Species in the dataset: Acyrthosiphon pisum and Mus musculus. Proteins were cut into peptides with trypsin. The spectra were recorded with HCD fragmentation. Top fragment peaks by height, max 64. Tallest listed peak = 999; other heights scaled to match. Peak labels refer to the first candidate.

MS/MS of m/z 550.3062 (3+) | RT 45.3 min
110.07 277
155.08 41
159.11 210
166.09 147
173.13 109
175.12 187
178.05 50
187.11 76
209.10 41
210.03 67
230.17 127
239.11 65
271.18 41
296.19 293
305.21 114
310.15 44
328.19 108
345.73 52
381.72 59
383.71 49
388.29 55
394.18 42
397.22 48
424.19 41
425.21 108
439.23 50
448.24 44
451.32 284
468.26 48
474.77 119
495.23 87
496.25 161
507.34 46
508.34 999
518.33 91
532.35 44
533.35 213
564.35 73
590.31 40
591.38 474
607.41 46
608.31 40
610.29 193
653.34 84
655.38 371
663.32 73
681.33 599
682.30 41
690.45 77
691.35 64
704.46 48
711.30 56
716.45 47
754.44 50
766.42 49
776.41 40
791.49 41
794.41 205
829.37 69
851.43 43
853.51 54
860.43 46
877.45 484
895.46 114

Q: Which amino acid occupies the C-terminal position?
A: K = lysine.

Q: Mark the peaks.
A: 110.07 imm H, 159.11 a2, 187.11 b2, 209.10 int HA, 239.11 int TH, 296.19 y3-CH4SO²⁺, 305.21 intact tag, 310.15 int THA, 328.19 y3²⁺, 394.18 int HANA, 397.22 a4, 424.19 int THAN, 425.21 b4, 439.23 b9-H2O²⁺, 448.24 b9²⁺, 451.32 y1, 468.26 a5, 496.25 b5, 508.34 y2, 591.38 y3-CH4SO, 610.29 b6, 653.34 a7, 655.38 y3, 663.32 b7-H2O, 681.33 b7, 690.45 y4-CH4SO, 754.44 y4, 766.42 a8, 776.41 b8-H2O, 791.49 y5-CH4SO, 794.41 b8, 877.45 b9-H2O, 895.46 b9

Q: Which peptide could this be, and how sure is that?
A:
  SVTHANALTVM(ox)GK(tmtpro) (prob. 99%)

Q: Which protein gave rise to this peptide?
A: Band 3 anion transport protein (Slc4a1, P04919, Mus musculus), residues 749 to 761.